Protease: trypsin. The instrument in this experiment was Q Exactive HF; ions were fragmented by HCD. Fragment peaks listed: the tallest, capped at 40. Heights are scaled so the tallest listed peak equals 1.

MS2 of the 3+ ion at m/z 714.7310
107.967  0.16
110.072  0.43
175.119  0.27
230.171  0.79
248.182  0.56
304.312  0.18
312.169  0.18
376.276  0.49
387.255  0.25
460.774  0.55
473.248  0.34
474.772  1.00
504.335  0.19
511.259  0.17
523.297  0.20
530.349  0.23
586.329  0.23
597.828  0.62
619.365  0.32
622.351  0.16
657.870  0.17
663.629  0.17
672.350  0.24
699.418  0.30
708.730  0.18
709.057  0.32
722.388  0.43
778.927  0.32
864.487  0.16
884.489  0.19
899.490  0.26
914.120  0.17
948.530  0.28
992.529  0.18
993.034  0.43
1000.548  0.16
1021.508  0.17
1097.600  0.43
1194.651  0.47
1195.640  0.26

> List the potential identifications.
(+229.16)-K(+229.16)NSC(+57.02)PPTAELLGSPGR
Probability correct: 99%
Other contenders: nothing close

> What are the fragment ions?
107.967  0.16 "none"
110.072  0.43 "none"
175.119  0.27 "y1"
230.171  0.79 "whole tag"
248.182  0.56 "none"
304.312  0.18 "none"
312.169  0.18 "y3-NH3"
376.276  0.49 "none"
387.255  0.25 "none"
460.774  0.55 "none"
473.248  0.34 "y5"
474.772  1.00 "b4++"
504.335  0.19 "none"
511.259  0.17 "none"
523.297  0.20 "b5++"
530.349  0.23 "none"
586.329  0.23 "y6"
597.828  0.62 "y12++"
619.365  0.32 "none"
622.351  0.16 "b7++"
657.870  0.17 "b8++"
663.629  0.17 "none"
672.350  0.24 "none"
699.418  0.30 "y7"
708.730  0.18 "prec-H2O+++"
709.057  0.32 "prec-NH3+++"
722.388  0.43 "b9++"
778.927  0.32 "b10++"
864.487  0.16 "none"
884.489  0.19 "none"
899.490  0.26 "y9"
914.120  0.17 "none"
948.530  0.28 "b4"
992.529  0.18 "none"
993.034  0.43 "none"
1000.548  0.16 "y10"
1021.508  0.17 "none"
1097.600  0.43 "y11"
1194.651  0.47 "y12"
1195.640  0.26 "none"

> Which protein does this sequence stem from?
Glutathione peroxidase 3 (Gpx3, P23764), residues 153 to 168.